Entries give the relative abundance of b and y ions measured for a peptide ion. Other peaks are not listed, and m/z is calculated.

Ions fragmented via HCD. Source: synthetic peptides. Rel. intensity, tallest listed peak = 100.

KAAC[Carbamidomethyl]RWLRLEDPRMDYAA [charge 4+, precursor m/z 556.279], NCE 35
161.0921=16 y2
200.1394=2 b2
271.1765=1 b3
294.1577=1 b5(2+)
296.1620=1 b7(3+)
324.1554=1 y3
412.1920=1 y7(2+)
428.9046=1 b10(3+)
443.7394=1 b7(2+)
467.2469=11 b11(3+)
521.7900=1 b8(2+)
551.6316=2 b13(3+)
578.3320=1 b9(2+)
595.3118=1 b14(3+)
633.6541=50 b15(3+)
642.8533=2 b10(2+)
651.3137=2 y15(3+)
674.9927=10 y16(3+)
688.0085=26 b16(3+)
698.6718=28 y17(3+)
700.3668=100 b11(2+)
711.6876=17 b17(3+)
818.4011=1 y13(2+)
823.3767=14 y7

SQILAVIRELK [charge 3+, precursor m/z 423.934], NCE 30
147.1128=16 y1
216.0979=78 b2
260.1969=20 y2
329.1819=6 b3
329.7159=1 y5(2+)
379.2502=14 y6(2+)
414.7687=37 y7(2+)
471.3108=62 y8(2+)
527.8528=39 y9(2+)
545.3406=11 y4
591.8821=1 y10(2+)
658.4246=37 y5
757.4930=40 y6
828.5302=100 y7
941.6143=22 y8

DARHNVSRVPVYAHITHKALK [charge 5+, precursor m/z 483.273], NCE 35
147.1128=100 y1
187.0713=8 b2
240.6193=15 b4(2+)
260.1969=20 y2
297.6408=25 b5(2+)
298.6976=11 y5(2+)
312.8301=8 b8(3+)
316.5310=7 y8(3+)
331.2340=20 y3
340.2101=5 y9(3+)
343.1725=13 b3
345.8529=13 b9(3+)
347.1750=6 b6(2+)
349.2214=8 y6(2+)
378.2039=12 b10(3+)
394.5645=3 y10(3+)
405.7634=5 y7(2+)
411.2267=10 b11(3+)
459.3289=16 y4
465.5811=7 b12(3+)
468.7415=20 b8(2+)
474.2929=19 y8(2+)
489.2601=9 b13(3+)
518.2758=33 b9(2+)
534.9465=12 b14(3+)
574.0054=10 y15(3+)
591.3431=15 y10(2+)
594.2743=3 b5
607.0282=4 y16(3+)
616.3364=44 b11(2+)
645.0425=4 y17(3+)
697.4355=22 y6
697.8680=30 b12(2+)
718.3873=6 b19(3+)
733.3866=55 b13(2+)
801.9160=9 b14(2+)
810.5196=8 y7

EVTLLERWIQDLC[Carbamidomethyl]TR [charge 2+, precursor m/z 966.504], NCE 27
175.1190=14 y1
330.1660=4 b3
436.1973=4 y3
443.2500=4 b4
549.2814=100 y4
624.3193=26 y9(2+)
664.3083=6 y5
692.3670=3 b11(2+)
792.3669=5 y6
841.4778=4 b7
901.9827=19 y14(2+)
905.4509=7 y7
1091.5303=9 y8
1140.6411=7 b9
1268.6997=6 b10
1383.7267=64 b11
1496.8108=5 b12
1757.8890=3 b14

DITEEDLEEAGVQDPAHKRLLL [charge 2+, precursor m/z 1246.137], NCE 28
459.2086=5 b4
514.3712=12 y4
642.4661=11 y5
703.2781=10 b6
779.5250=8 y6
816.3622=9 b7
838.4600=3 y15(2+)
895.0020=37 y16(2+)
945.4047=9 b8
947.6149=100 y8
952.5154=9 y17(2+)
1017.0367=5 y18(2+)
1062.6418=8 y9
1067.5060=5 b19(2+)
1074.4474=10 b9
1124.0480=11 b20(2+)
1132.0819=26 y20(2+)
1145.4845=10 b10
1180.5901=20 b21(2+)
1188.6239=19 y21(2+)
1190.7004=10 y10
1301.5743=4 b12
1346.7903=10 y12
1417.8274=3 y13

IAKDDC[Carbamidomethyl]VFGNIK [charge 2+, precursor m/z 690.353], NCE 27
147.1128=9 y1
185.1284=8 b2
260.1969=5 y2
313.2234=3 b3
374.2398=2 y3
428.2504=9 b4
431.2613=13 y4
503.7368=1 b9(2+)
543.2773=8 b5
560.7582=3 b10(2+)
578.3297=14 y5
598.2924=100 y10(2+)
617.3002=2 b11(2+)
633.8110=60 y11(2+)
677.3981=4 y6
703.3079=2 b6
802.3763=6 b7
837.4287=13 y7
949.4448=4 b8
952.4557=15 y8
1006.4662=1 b9
1067.4827=41 y9
1120.5092=7 b10
1195.5776=15 y10
1233.5933=4 b11
1266.6147=4 y11

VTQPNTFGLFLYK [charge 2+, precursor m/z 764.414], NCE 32
147.1128=13 y1
201.1234=9 b2
310.1761=22 y2
329.1819=3 b3
423.2602=10 y3
426.2347=1 b4
570.3286=20 y4
600.3266=19 y10(2+)
641.3253=1 b6
683.4127=6 y5
740.4341=32 y6
788.3937=1 b7
887.5026=20 y7
958.4993=1 b9
988.5502=16 y8
1102.5931=13 y9
1199.6459=100 y10
1327.7045=1 y11
1428.7522=1 y12

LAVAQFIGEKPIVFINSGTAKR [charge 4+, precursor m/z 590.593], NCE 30
175.1190=16 y1
185.1284=99 b2
284.1969=22 b3
303.2139=7 y2
310.1797=12 y6(2+)
367.2012=13 y7(2+)
423.7432=12 y8(2+)
497.2774=14 y9(2+)
532.3202=31 y5
619.3522=42 y6
651.8801=21 y12(2+)
733.3951=100 y7
780.4489=10 y14(2+)
808.9596=46 y15(2+)
846.4792=37 y8
865.5016=24 y16(2+)
939.0358=30 y17(2+)
993.5476=33 y9
993.5566=33 b19(2+)

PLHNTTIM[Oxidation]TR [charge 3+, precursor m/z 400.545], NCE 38
174.6051=10 b3(2+)
175.1190=86 y1
211.1441=6 b2
212.1047=1 y3(2+)
231.6266=43 b4(2+)
268.6467=7 y4(2+)
276.1666=63 y2
282.1505=21 b5(2+)
332.6743=2 b6(2+)
348.2030=77 b3
423.2020=100 y3
462.2459=25 b4
495.2453=2 y8(2+)
536.2861=51 y4
563.2936=8 b5
637.3338=16 y5
664.3413=5 b6
738.3815=4 y6
852.4244=4 y7

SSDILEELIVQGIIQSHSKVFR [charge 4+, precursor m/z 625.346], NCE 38
175.0713=12 b2
175.1190=13 y1
290.0983=39 b3
322.1874=11 y2
367.8770=1 y9(3+)
387.2245=5 y6(2+)
403.1823=19 b4
421.2558=9 y3
430.7405=11 y7(2+)
494.7698=12 y8(2+)
516.2664=13 b5
549.3508=9 y4
551.3118=35 y9(2+)
607.8538=10 y10(2+)
636.3646=100 y11(2+)
645.3090=10 b6
693.3758=4 b19(3+)
700.3939=33 y12(2+)
749.9281=42 y13(2+)
773.4417=22 y6
774.3516=23 b7
806.4701=13 y14(2+)
860.4737=43 y7
863.0121=5 y15(2+)
887.4357=16 b8
927.5334=5 y16(2+)
988.5323=34 y8
992.0547=3 y17(2+)
1000.5197=3 b9
1048.5968=1 y18(2+)
1101.6163=27 y9
1214.7004=3 y10
1271.7219=13 y11
1399.7805=5 y12
1498.8489=3 y13

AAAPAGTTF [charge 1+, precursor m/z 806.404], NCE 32
143.0815=6 b2
166.0863=2 y1
214.1186=9 b3
267.1339=13 y2
311.1714=15 b4
382.2085=10 b5
425.2031=4 y4
439.2299=9 b6
496.2402=3 y5
540.2776=7 b7
593.2930=100 y6
641.3253=1 b8
664.3301=19 y7

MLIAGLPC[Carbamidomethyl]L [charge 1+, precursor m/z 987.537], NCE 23
245.1318=1 b2
292.1326=1 y2
358.2159=2 b3
389.1853=100 y3
429.2530=1 b4
486.2745=30 b5
502.2694=5 y4
559.2908=5 y5
599.3585=53 b6
630.3279=8 y6
696.4113=2 b7
743.4120=3 y7
856.4420=4 b8